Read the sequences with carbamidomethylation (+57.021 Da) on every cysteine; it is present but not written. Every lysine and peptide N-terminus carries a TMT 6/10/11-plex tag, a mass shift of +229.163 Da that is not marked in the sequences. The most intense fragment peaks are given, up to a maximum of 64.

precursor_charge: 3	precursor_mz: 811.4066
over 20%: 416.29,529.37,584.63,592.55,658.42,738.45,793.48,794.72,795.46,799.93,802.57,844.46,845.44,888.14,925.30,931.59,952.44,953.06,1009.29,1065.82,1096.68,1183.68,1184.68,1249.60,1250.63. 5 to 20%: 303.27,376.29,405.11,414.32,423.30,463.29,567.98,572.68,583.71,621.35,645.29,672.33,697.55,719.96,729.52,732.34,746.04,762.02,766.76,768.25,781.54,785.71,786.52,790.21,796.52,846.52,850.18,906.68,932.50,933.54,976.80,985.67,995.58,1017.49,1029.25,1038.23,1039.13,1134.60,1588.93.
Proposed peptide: TGQESLSDSDPEIWELLQR
Estimated confidence: 0.99
Modified residues: only the fixed ones | Theoretical neutral mass: 2431.2070 Da | Precursor mass error: -3.7 ppm | Intensity explained: 57% | Protein: Serine hydroxymethyltransferase (Shmt2, A6HQW0) | Location: 44-62
Peak annotations:
  303.27 y2 or a1
  416.29 y3
  529.37 y4
  567.98 b9^2
  592.55 y9^2
  645.29 b4
  658.42 y5
  729.52 b12-H2O^2
  732.34 b5
  738.45 b12^2
  794.72 y13^2 or b13^2
  844.46 y6
  845.44 b6
  846.52 b6 M+1
  888.14 b14^2
  952.44 b15^2
  1009.29 b16^2
  1065.82 b17^2
  1134.60 b9
  1183.68 y9
  1184.68 y9 M+1
  1249.60 b10
  1250.63 b10 M+1

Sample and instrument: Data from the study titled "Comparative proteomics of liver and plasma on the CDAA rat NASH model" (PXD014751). The sample under study is from Rattus norvegicus. Recorded for this sample: strain: Han Wistar (RjHan:WI); time: 12 weeks on diet; diet: CDAA and CSAA animals mixed in one TMT plex. Cleavage enzyme: trypsin. Mass spectrometer: Orbitrap Fusion Lumos. Fragmentation method: CID. Expect fragment mass errors of up to 0.5 m/z.